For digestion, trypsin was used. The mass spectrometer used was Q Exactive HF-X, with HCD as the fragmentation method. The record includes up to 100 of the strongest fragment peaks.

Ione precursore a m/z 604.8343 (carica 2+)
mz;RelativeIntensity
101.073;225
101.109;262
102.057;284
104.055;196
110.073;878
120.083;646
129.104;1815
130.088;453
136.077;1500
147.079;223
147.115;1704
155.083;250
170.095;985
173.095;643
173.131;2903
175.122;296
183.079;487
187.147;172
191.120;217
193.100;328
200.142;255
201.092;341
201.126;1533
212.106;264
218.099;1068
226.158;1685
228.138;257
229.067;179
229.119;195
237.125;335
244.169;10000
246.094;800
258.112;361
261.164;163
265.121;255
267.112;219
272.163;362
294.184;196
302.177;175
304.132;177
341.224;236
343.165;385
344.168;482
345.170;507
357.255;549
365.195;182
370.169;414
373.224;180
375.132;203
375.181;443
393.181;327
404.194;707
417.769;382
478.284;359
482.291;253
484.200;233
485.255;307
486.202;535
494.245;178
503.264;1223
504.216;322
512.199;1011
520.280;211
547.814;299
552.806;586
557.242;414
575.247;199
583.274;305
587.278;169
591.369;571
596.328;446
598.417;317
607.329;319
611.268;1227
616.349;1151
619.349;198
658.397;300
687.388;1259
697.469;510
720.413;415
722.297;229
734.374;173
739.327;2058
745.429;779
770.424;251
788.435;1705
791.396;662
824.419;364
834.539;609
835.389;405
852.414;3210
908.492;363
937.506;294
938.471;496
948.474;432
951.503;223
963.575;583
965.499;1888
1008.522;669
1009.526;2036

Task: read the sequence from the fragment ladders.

The 2+ precursor ion, m/z 604.8343, has neutral mass 1207.654 Da.

The y-ion series, read from the C-terminus, with a start of 19.018 (water plus a proton):
y1 147.115: +128.097 = K
y2 244.169: +97.054 = P
y3 357.255: +113.086 = L/I
y? 697.469: +340.214 = a stretch of undetermined residues
y? 963.575: +266.106 = a gap that may be E + H (this step gives no order)
MH+ exceeds the last y ion by 245.09, corresponding to a gap that may be M + N (this step gives no order)

b-ion series, N-terminus onward, starting at 1.007 (a proton):
b2 246.094: +245.087 = a gap that may be M + N (this step gives no order)
b4 512.199: +266.105 = a gap that may be E + H (this step gives no order)
b5 611.268: +99.069 = V
b6 739.327: +128.059 = Q
b7 852.414: +113.087 = L/I
b8 965.499: +113.085 = L/I
Gap between the last b ion and the whole peptide (MH+, less water): 225.15 = a gap that may be K + P (this step gives no order)

Partial sequence: (245.087 Da)(266.105 Da)VQLLPK. L is written for L/I.

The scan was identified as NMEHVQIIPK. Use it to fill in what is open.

NM accounts for the 245.087 gap (calc. 245.083).
EH accounts for the 266.105 gap (calc. 266.102).
Whole peptide: calculated 1207.638 Da, measured 1207.654.

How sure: confident, 99%
Peak assignments: imm Q at 101.073; imm K at 101.109; imm E at 102.057; imm M at 104.055; imm H at 110.073; y1-H2O at 129.104; y1-NH3 at 130.088; y1 at 147.115; VQ-CO internal at 200.142; a2 at 218.099; y2-H2O at 226.158; VQ internal at 228.138; b2-NH3 at 229.067; y2 at 244.169; b2 at 246.094; EH internal at 267.112; VQI internal at 341.224; y3 at 357.255; HVQ internal at 365.195; b6++ at 370.169; y7++ at 417.769; HVQI internal at 478.284; y8++ at 482.291; a4 at 484.200; EHVQ internal at 494.245; b4 at 512.199; y9++ at 547.814; a5 at 583.274; b5 at 611.268; y6 at 697.469; b6-NH3 at 722.297; b6 at 739.327; a7 at 824.419; b7-NH3 at 835.389; b7 at 852.414; a8 at 937.506; b8-NH3 at 948.474; y8 at 963.575; b8 at 965.499
Probably mixed in: TVAFGDVSSQAK [z=2] - b2 at 201.126; b3 at 272.163; y5 at 520.280; y6 at 619.349; y7 at 734.374; y8 at 791.396; y9 at 938.471